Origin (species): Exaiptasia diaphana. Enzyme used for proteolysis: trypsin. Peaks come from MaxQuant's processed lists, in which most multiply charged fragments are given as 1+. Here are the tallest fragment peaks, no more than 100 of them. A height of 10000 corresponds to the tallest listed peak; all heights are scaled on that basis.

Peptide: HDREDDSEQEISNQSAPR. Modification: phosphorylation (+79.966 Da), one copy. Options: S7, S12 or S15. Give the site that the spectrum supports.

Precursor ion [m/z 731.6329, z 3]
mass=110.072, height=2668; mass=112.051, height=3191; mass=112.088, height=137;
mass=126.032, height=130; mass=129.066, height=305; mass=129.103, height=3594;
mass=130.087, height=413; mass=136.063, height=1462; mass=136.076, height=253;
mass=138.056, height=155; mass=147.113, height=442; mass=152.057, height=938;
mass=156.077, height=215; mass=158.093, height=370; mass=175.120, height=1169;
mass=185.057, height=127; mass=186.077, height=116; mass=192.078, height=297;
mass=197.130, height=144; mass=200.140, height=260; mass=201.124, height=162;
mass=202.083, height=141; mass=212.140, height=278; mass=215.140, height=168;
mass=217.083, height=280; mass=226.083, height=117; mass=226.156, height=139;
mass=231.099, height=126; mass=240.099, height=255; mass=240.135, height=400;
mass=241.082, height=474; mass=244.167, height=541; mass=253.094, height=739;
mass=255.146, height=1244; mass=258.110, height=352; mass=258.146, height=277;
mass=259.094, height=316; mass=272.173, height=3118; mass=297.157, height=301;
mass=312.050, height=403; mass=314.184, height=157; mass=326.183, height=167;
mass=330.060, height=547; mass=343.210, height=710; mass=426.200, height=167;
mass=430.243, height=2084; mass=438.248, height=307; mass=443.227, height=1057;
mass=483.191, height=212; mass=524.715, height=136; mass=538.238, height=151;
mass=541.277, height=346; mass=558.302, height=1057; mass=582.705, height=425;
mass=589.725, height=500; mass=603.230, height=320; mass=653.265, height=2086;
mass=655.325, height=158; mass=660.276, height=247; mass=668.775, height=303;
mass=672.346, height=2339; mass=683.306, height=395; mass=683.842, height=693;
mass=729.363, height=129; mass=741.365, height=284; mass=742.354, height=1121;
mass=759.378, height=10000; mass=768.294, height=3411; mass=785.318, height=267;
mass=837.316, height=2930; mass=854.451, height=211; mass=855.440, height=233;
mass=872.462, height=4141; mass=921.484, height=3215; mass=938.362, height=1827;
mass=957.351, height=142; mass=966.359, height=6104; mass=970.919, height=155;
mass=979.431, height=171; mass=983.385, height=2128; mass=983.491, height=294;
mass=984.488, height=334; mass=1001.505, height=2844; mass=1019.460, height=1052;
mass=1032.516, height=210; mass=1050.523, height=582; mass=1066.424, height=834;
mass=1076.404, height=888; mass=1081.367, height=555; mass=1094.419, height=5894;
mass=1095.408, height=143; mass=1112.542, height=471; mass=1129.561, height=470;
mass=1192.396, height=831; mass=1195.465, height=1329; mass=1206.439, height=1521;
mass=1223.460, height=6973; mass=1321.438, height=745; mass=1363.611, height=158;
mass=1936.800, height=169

The residue carrying it is S7: HDREDDS[Phospho]EQEISNQSAPR. S7, not S12, is consistent with y7 at 759.378, y8 at 872.462 and y9 at 1001.505. The observation of y7 at 759.378, y8 at 872.462 and y9 at 1001.505 is consistent with S7 and inconsistent with S15.

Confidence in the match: high, 99%
What each peak is: 175.120 [y1], 272.173 [y2], 343.210 [y3], 430.243 [y4], 558.302 [y5], 672.346 [y6], 759.378 [y7], 872.462 [y8], 1001.505 [y9], 1129.561 [y10], 253.094 [b2], 538.238 [b4], 653.265 [b5], 768.294 [b6], 1192.396 [b9], 1321.438 [b10], 158.093 [y1-NH3], 255.146 [y2-NH3], 326.183 [y3-NH3], 541.277 [y5-NH3], 655.325 [y6-NH3], 741.365 [y7-H2O], 742.354 [y7-NH3], 854.451 [y8-H2O], 855.440 [y8-NH3], 983.491 [y9-H2O], 984.488 [y9-NH3], 1112.542 [y10-NH3], 979.431 [y17-H3PO4²⁺], 837.316 [b7-H3PO4], 966.359 [b8-H3PO4], 1094.419 [b9-H3PO4], 1223.460 [b10-H3PO4], 668.775 [b11-H3PO4²⁺], 201.124 [internal-IS], 202.083 [internal-SN], 240.099 [internal-EQ-H2O], 258.110 [internal-EQ], 443.227 [internal-ISNQ], 110.072 [H immonium], 112.088 [R-NH3 immonium]